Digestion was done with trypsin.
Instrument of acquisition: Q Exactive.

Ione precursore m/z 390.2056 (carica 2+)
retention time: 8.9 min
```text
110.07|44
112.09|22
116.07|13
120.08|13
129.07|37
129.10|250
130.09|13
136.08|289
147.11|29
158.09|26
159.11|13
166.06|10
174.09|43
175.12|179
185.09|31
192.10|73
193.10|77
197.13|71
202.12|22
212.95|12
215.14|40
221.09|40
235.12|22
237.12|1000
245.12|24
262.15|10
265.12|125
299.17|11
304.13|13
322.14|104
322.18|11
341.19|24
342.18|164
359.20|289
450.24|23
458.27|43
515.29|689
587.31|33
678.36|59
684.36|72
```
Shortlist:
- TYGVPSR - 99%
PTMs: none | Precursor mass error: -0.9 ppm | Matched intensity: 81% | Cleavages seen: 6 of 6 | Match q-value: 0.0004 | Neutral mass: 778.397 Da | Order not fixed by the main ion series: none
Peaks accounted for: [(112.09, "immonium R-NH3"), (136.08, "immonium Y"), (158.09, "y1-NH3"), (175.12, "y1"), (185.09, "internal PS"), (193.10, "internal YG-CO"), (197.13, "internal VP"), (221.09, "internal YG"), (237.12, "a2"), (245.12, "y2-NH3"), (262.15, "y2"), (265.12, "b2"), (304.13, "b3-H2O"), (322.14, "b3"), (341.19, "y3-H2O"), (342.18, "y3-NH3"), (359.20, "y3"), (458.27, "y4"), (515.29, "y5"), (678.36, "y6")]